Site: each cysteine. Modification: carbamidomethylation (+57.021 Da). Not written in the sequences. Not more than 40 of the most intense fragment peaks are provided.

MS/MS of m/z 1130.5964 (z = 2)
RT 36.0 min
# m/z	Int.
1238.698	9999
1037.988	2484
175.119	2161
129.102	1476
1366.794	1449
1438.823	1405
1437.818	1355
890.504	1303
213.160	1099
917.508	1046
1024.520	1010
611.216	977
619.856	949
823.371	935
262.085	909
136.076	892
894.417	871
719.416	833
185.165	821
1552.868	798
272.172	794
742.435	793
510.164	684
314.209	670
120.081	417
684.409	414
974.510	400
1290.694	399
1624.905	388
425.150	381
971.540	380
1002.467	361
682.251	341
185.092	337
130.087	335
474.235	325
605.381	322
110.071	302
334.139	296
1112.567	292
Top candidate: VITCYADAKPGLQTHGFIIR [99%]
Chemical formula: C102H162N28O28S
Monoisotopic mass: 2259.1834 Da
Error: -2.3 ppm
Explained intensity: 72%
Protein match: Protein RRP5 homolog (PDCD11, Q14690)
Residues: 532-551
Protein's organism: Homo sapiens
Explained peaks: 175.119 is y1; 605.381 is y5; 742.435 is y6; 971.540 is y8; 1238.698 is y11; 619.856 is y11(2+); 1366.794 is y12; 1437.818 is y13; 719.416 is y13(2+); 1552.868 is y14; 1024.520 is y18(2+); 213.160 is b2; 314.209 is b3; 474.235 is b4; 823.371 is b7; 894.417 is b8; 185.165 is a2; 262.085 is TC internal; 425.150 is TCY internal; 510.164 is CYAD internal; 110.071 is immonium H; 120.081 is immonium F; 136.076 is immonium Y; 1438.823 is y13 13C

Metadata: This one is from Homo sapiens. Fragmentation by HCD.